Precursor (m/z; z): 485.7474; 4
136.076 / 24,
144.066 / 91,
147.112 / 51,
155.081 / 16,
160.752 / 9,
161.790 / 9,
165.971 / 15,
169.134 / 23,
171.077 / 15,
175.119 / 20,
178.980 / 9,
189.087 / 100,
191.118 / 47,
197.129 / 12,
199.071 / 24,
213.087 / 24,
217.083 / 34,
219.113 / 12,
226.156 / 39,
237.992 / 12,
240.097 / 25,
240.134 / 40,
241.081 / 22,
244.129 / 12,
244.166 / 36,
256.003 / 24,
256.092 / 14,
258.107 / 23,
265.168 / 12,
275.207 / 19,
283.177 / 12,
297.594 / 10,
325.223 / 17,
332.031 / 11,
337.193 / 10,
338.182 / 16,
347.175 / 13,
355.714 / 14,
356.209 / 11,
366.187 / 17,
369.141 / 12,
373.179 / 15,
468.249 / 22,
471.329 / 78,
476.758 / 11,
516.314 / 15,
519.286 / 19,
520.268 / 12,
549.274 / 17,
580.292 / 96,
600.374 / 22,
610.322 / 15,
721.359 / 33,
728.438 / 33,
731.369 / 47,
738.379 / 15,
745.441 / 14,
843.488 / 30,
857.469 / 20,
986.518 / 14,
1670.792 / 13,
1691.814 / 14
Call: DTGPKPTEQEEQEPVKK
P(correct): 99%
Modifications: none
Elemental formula: C82H134N22O32
Monoisotopic mass: 1938.9535 Da
Mass error: +3.6 ppm
Matched intensity: 34%
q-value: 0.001
Measured neutral mass: 1938.960 Da
Stretches of unproven order: D1-T2, G3-K5, P6-Q9, P14-V15
Fragment matches: 147.112 y1 +K, 275.207 y2 +K, 471.329 y4 +PV, 600.374 y5 +E, 728.438 y6 +Q, 857.469 y7 +E, 986.518 y8 +E, 721.359 y12^2+, 217.083 b2 +DT, 355.714 y6-18^2+, 356.209 y6-17^2+, 549.274 y9-17^2+, 199.071 b2-18, 256.092 b3-18, 189.087 a2, 283.177 internal GPK, 325.223 internal PVK

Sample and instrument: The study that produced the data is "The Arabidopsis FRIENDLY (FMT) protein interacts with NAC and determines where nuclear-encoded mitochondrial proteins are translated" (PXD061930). Sample origin: Arabidopsis thaliana. Recorded for this sample: material: seedlings; time: 8 days growth, 6 h biotin labelling; medium: liquid medium; extract: streptavidin-purified biotinylated proteins, on-bead trypsin digest. Proteolysis was carried out with trypsin. Measurements were performed with Q Exactive Plus as the instrument.